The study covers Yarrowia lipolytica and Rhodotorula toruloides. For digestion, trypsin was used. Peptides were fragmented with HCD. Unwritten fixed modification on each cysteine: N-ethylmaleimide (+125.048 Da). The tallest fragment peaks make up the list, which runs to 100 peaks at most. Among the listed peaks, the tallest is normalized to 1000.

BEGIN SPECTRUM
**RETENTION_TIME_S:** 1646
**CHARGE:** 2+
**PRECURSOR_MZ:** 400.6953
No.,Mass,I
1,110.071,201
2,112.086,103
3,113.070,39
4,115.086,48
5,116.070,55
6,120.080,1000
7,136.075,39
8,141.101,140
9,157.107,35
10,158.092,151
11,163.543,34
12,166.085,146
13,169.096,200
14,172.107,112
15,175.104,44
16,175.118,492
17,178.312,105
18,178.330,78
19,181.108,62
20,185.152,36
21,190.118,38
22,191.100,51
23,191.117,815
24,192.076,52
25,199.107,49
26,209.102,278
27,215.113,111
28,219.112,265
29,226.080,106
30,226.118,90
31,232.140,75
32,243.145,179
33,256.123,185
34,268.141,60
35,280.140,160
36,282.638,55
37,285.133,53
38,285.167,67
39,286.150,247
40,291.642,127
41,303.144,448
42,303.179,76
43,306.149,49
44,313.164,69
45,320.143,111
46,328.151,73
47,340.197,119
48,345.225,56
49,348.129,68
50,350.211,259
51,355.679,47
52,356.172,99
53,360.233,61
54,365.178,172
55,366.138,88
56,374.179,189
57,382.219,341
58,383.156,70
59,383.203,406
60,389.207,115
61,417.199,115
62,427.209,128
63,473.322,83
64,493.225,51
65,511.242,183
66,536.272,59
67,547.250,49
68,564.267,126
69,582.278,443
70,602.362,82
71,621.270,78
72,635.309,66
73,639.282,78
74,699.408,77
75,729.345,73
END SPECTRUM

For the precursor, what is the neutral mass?
Mass (neutral) 799.376 Da, computed as (m/z − 1.00728) × 2.

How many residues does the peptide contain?
The peptide has 7 residues.

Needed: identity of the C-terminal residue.
Phenylalanine, F.

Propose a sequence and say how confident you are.
AFAHAHF
Confidence: confident, 99%

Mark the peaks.
110.071 = imm H; 120.080 = imm F; 166.085 = y1; 181.108 = int. AH-CO; 191.117 = a2; 209.102 = int. AH; 219.112 = b2; 256.123 = y4²⁺; 280.140 = int. AHA; 285.133 = y2-H2O; 291.642 = y5²⁺; 303.144 = y2; 356.172 = y3-H2O; 365.178 = y6²⁺; 374.179 = y3; 417.199 = int. AHAH; 427.209 = b4; 511.242 = y4; 582.278 = y5; 635.309 = b6; 729.345 = y6

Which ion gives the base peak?
The m/z 120.080 peak is imm F, meaning the immonium ion of phenylalanine.